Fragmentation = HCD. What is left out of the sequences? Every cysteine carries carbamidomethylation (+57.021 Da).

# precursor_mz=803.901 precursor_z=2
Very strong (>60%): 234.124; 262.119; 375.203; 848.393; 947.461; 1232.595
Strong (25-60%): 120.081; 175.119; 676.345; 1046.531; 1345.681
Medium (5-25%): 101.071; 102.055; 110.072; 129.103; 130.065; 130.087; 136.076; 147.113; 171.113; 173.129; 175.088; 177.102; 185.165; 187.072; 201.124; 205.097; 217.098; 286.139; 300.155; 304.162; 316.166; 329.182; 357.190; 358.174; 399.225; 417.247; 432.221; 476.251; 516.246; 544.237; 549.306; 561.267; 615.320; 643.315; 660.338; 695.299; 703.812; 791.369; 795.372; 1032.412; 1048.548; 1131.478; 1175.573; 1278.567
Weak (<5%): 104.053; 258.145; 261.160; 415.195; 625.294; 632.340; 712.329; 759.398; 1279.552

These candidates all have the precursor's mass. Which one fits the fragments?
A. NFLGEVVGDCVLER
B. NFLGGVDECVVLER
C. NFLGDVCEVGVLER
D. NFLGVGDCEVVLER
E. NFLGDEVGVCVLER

Best fit: A

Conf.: very high
Fragment matches:
y1: 175.119
y2: 304.162
y3: 417.247
y5: 676.345
y6: 791.369
y7: 848.393
y8: 947.461
y9: 1046.531
y10: 1175.573
y11: 1232.595
y12: 1345.681
b2: 262.119
b3: 375.203
b4: 432.221
b5: 561.267
b6: 660.338
b7: 759.398
b3-18: 357.190
b3-17: 358.174
b4-17: 415.195
b5-17: 544.237
b6-17: 643.315
a2: 234.124
a6: 632.340
internal LG: 171.113
internal GE: 187.072
internal FL: 261.160
internal GEV: 286.139
internal LGE: 300.155
internal LGEV: 399.225
Imm-E: 102.055
Imm-F: 120.081